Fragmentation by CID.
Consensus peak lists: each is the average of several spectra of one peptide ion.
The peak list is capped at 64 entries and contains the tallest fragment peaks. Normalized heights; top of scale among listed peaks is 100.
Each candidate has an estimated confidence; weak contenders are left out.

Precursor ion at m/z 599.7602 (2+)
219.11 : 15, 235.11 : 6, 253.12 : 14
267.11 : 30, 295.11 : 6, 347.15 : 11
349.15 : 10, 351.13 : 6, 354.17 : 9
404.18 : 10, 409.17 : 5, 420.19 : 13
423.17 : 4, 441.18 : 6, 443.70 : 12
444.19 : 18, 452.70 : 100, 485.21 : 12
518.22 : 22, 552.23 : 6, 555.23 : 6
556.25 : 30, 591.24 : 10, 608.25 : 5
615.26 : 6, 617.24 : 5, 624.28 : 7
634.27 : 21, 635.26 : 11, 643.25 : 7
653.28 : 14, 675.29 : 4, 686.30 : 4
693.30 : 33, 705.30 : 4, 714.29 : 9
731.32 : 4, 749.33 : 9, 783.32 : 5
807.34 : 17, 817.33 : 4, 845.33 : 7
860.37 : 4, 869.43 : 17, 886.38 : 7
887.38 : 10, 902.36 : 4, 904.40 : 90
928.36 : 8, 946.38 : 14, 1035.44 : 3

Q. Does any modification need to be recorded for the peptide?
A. No reportable modification.

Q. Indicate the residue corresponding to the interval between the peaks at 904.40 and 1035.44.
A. Observed difference: 131.04. Matching residue: methionine (M). Residue mass: 131.04.

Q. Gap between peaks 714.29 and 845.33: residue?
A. Here the gap is 131.04, a match for methionine (M) with its residue mass of 131.04.

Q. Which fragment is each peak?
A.
253.12	y2
354.17	y3
485.21	y4
556.25	y5
693.30	y6
347.15	y6++
807.34	y7
404.18	y7++
904.40	y8
452.70	y8++
1035.44	y9
518.22	y9++
295.11	b2
643.25	b5
714.29	b6
845.33	b7
423.17	b7++
946.38	b8
235.11	y2-H2O
675.29	y6-H2O
886.38	y8-H2O
887.38	y8-NH3
443.70	y8-H2O++
444.19	y8-NH3++
928.36	b8-H2O
267.11	a2
615.26	a5
686.30	a6
817.33	a7
591.24	parent-NH3++
349.15	internal PNH
420.19	internal PNHA
441.18	internal HAMT

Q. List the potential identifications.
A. YMPNHAMTPH
Confidence: confident, 99%